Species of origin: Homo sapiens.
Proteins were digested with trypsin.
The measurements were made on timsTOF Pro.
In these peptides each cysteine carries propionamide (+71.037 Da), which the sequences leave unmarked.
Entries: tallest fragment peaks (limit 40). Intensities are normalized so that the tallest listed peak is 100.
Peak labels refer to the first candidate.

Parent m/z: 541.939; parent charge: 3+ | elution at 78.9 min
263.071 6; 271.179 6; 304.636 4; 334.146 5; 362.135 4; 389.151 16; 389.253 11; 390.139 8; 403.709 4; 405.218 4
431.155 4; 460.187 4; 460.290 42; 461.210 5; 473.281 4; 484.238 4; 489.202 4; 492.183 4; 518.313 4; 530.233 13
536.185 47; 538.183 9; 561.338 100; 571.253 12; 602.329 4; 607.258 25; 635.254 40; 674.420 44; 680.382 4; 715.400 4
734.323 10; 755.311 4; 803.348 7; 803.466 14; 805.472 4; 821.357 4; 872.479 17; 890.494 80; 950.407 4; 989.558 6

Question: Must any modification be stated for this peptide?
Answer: Yes, the peptide is modified: oxidation on M4.

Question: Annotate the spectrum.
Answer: y5 = 561.338 | y8 = 890.494 | b4 = 536.185 | y6 = 674.420 | y4 = 460.290 | b5 = 635.254 | a5 = 607.258 | y8-H2O = 872.479 | b3 = 389.151 | y7 = 803.466 | b5-CH4SO = 571.253 | y3 = 389.253 | b6 = 734.323 | b7-H2O = 803.348 | int. DM[Oxidation] = 263.071 | y9 = 989.558 | y2-NH3 = 271.179 | int. VDM[Oxidation]V = 461.210 | b7 = 821.357 | b8 = 950.407

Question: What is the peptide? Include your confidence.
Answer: {"CVDM[Oxidation]VVSELTATIR": "99%"}

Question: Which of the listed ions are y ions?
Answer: y3, y4, y5, y6, y7, y8 and y9.